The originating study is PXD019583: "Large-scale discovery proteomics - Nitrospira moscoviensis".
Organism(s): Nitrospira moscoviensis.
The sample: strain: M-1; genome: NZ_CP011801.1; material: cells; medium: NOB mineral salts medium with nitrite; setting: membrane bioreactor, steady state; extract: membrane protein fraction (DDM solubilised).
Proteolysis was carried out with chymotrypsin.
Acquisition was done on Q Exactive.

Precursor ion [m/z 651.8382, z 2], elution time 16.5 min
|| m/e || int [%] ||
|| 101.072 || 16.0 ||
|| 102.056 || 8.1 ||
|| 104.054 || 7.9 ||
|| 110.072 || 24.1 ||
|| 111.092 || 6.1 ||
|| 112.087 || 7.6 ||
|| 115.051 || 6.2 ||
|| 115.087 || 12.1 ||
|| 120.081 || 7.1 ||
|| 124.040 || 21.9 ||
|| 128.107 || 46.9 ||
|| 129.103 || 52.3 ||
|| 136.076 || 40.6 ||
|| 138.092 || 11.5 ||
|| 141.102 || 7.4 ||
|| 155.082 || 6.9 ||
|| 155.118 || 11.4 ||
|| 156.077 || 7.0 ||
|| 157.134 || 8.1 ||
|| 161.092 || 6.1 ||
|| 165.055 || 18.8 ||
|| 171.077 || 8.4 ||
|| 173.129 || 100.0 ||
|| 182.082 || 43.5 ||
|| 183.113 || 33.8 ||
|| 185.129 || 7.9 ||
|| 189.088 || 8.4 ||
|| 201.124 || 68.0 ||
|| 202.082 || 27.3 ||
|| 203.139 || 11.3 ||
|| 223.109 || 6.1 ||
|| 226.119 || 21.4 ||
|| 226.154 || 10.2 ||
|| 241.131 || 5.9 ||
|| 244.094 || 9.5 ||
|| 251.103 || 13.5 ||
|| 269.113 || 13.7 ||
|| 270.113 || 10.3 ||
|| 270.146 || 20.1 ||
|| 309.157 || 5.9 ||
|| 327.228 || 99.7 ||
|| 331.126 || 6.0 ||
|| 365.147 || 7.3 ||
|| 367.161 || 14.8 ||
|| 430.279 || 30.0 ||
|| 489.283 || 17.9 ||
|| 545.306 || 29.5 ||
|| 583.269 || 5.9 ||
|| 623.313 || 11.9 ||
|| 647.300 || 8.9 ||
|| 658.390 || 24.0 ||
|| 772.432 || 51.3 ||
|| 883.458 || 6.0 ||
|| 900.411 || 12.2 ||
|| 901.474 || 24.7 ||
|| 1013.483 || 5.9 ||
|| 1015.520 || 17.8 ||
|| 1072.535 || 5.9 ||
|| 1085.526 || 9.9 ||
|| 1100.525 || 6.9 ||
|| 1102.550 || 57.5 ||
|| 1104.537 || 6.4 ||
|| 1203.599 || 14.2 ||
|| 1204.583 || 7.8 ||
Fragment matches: 203.139 [y2 +LA], 430.279 [y4 +RA], 545.306 [y5 +D], 658.390 [y6 +L], 772.432 [y7 +N], 901.474 [y8 +E], 1015.520 [y9 +N], 1102.550 [y10 +S], 1203.599 [y11 +T], 201.124 [b2 +VT], 1100.525 [b10], 185.129 [y2-H2O], 883.458 [y8-H2O], 1085.526 [y10-NH3], 183.113 [b2-H2O], 270.146 [b3-H2O], 173.129 [a2], 1072.535 [a10], 161.092 [internal-TS-CO], 171.077 [internal-TS-H2O], 189.088 [internal-TS], 202.082 [internal-SN], 244.094 [internal-NE], 331.126 [internal-SNE], 102.056 [imm E], 112.087 [imm R-NH3]
Match: VTSNENLDRALA
Chance of being right: 99%
Modified residues: none; Calculated monoisotopic mass: 1301.6575 Da; Precursor mass error: +3.3 ppm; Cleavages seen: 9 of 11; Protein: OmpA-like domain-containing protein (NITMOv2_2507, A0A0K2GD97); Protein's organism: Nitrospira moscoviensis; Residues whose order the peaks leave open: R9-A10, L11-A12